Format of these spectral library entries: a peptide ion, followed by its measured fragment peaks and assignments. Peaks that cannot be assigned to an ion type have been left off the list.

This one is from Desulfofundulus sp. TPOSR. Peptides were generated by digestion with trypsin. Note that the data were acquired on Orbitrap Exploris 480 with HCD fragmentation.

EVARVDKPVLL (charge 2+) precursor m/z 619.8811
```
	102.056	6.4 (a1)
	169.134	43.9 (internal-PV-CO)
	197.130	38.0 (internal-PV)
	201.124	40.8 (a2)
	213.161	4.9 (internal-VL)
	229.119	16.4 (b2)
	245.187	40.3 (y2)
	310.213	15.7 (internal-PVL)
	438.246	5.8 (b4-H2O)
	438.312	10.1 (internal-KPVL)
	439.248	14.3 (b8-H2O^2)
	441.307	21.2 (y4)
	448.255	22.1 (b8^2)
	456.262	15.1 (b4)
	488.784	35.9 (b9-H2O^2)
	497.790	49.1 (b9^2)
	537.320	7.1 (b5-H2O)
	545.328	32.1 (b10-H2O^2)
	554.333	52.9 (b10^2)
	569.404	6.7 (y5)
	610.878	22.7 (prec-H2O^2)
	670.355	65.3 (b6)
	766.478	15.0 (y7-NH3)
	780.444	13.0 (b7-H2O)
	798.451	100.0 (b7)
	966.580	20.8 (a9)
	994.573	48.8 (b9)
```
Estimated confidence: 0.99

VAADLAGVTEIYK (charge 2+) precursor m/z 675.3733
```
	101.072	9.6 (internal-AG-CO)
	102.056	10.2 (imm(E))
	129.067	11.2 (internal-AG)
	129.103	70.2 (y1-H2O)
	136.077	11.6 (imm(Y))
	143.119	45.1 (a2)
	147.114	7.7 (y1)
	171.114	82.1 (b2)
	187.072	7.9 (internal-AD)
	201.125	13.4 (internal-VT)
	231.100	12.4 (internal-TE)
	242.152	21.9 (b3)
	258.109	27.8 (internal-AAD)
	300.159	16.8 (internal-ADL)
	310.178	13.8 (y2)
	357.176	29.5 (b4)
	371.194	17.3 (internal-AADL)
	387.190	9.8 (internal-GVTE)
	423.261	7.8 (y3)
	470.261	8.9 (b5)
	552.308	10.0 (y4)
	653.356	28.9 (y5)
	752.426	11.3 (y6)
	809.447	78.3 (y7)
	880.479	100.0 (y8)
	909.465	9.1 (b10-H2O)
	993.561	34.9 (y9)
	1108.592	24.7 (y10)
	1179.642	37.0 (y11)
	1250.662	17.1 (y12)
```
Estimated confidence: 0.99